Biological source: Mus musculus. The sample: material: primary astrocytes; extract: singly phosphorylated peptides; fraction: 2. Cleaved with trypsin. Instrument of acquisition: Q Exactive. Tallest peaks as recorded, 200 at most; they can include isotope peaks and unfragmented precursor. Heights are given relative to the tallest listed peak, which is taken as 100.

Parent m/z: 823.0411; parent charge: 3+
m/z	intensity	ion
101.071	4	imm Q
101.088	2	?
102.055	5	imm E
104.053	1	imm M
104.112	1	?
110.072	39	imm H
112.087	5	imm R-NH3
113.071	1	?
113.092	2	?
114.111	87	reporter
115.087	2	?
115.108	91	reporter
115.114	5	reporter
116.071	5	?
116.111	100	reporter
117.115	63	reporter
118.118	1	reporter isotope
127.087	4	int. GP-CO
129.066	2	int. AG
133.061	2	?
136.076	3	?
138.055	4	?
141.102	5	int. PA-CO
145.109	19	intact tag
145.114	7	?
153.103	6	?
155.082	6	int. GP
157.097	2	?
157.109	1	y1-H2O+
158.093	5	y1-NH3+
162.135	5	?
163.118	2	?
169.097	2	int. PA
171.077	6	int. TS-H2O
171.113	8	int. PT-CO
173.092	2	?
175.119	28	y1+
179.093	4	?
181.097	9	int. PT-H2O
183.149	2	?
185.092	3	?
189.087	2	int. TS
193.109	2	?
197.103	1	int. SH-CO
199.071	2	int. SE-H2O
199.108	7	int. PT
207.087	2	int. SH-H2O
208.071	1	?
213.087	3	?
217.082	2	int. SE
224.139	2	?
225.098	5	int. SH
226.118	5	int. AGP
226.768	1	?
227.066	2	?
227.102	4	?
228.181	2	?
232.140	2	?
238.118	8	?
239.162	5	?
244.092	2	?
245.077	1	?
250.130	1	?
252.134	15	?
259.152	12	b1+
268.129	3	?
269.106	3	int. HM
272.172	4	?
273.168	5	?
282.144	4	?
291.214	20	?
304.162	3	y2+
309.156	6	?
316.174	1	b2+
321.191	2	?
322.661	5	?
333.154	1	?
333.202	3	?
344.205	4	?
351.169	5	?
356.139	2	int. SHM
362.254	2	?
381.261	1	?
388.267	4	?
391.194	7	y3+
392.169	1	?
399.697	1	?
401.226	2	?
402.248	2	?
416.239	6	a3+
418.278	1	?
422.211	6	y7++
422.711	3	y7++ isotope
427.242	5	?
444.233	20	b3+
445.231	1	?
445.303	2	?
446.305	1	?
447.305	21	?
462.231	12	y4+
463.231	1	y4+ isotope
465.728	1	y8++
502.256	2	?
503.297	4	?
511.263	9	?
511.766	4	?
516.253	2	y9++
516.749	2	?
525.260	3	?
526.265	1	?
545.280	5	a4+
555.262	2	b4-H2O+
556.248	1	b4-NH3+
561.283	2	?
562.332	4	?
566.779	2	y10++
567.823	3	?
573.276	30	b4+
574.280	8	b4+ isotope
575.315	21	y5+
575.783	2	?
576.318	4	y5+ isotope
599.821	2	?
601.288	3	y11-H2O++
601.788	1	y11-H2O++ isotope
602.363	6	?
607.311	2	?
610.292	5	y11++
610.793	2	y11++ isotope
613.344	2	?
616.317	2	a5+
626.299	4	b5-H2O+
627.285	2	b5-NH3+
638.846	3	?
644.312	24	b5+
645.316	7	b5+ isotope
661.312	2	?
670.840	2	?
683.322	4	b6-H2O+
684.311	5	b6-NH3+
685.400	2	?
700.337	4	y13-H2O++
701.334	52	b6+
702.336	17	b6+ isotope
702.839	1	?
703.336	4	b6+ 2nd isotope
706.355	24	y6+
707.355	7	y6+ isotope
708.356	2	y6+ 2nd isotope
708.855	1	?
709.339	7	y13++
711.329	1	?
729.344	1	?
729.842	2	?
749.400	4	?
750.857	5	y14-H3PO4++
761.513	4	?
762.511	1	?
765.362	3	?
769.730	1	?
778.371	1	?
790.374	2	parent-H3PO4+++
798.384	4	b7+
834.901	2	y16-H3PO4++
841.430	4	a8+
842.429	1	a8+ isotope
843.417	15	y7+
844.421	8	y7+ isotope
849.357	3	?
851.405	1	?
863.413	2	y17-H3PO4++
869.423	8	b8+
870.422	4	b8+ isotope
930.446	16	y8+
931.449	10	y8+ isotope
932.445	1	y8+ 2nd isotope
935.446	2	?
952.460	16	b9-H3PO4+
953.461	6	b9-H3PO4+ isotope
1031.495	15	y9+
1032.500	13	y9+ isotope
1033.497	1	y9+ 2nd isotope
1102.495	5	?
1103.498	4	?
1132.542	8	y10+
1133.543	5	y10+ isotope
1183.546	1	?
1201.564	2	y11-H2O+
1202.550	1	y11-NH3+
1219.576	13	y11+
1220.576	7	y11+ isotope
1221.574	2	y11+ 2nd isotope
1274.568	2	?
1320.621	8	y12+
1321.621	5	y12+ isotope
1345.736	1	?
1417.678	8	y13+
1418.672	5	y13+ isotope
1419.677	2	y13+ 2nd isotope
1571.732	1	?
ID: [+144.1021]-NGQEAGPAT[+79.9663]PTSTTSHMLASER (prob. 0.99)
Modified residues: an iTRAQ 4-plex tag on the N-terminus and phosphorylation on T9 | Chemical formula: C94[13C]3H160N30[15N]O40PS | Error: +1.9 ppm | Share of listed intensity explained: 77% | Neutral mass: 2466.101 Da